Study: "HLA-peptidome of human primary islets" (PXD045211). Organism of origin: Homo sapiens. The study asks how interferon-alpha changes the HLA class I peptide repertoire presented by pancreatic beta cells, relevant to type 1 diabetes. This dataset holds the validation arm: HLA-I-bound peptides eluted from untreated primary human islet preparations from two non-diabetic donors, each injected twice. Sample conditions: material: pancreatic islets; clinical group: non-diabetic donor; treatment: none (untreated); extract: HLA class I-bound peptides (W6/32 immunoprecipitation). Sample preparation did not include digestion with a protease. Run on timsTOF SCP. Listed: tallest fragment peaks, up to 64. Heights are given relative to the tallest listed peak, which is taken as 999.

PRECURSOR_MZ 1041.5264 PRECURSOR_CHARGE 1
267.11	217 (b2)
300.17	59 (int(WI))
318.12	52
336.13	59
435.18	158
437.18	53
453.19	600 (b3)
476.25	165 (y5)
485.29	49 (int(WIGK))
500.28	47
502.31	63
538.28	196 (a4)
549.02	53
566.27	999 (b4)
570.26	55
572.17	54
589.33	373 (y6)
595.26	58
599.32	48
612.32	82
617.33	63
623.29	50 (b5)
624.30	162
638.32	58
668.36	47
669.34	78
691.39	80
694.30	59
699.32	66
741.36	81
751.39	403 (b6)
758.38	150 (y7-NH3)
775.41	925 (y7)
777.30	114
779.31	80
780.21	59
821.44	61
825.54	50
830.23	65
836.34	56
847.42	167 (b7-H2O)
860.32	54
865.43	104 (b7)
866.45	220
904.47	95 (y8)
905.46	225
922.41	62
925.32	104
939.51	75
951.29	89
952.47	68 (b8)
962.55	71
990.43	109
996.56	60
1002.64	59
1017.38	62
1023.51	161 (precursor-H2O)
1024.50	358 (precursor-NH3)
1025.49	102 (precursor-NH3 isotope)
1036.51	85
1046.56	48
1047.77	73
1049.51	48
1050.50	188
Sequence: HEWIGKNSA
Confidence: 99%
Modified residues: none; Formula: C46H68N14O14; Theoretical neutral mass: 1040.5039 Da; Intensity explained: 59%; Backbone bonds with an ion: 8 of 8; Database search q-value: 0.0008; Protein's organism: Homo sapiens; Observed mass: 1040.519 Da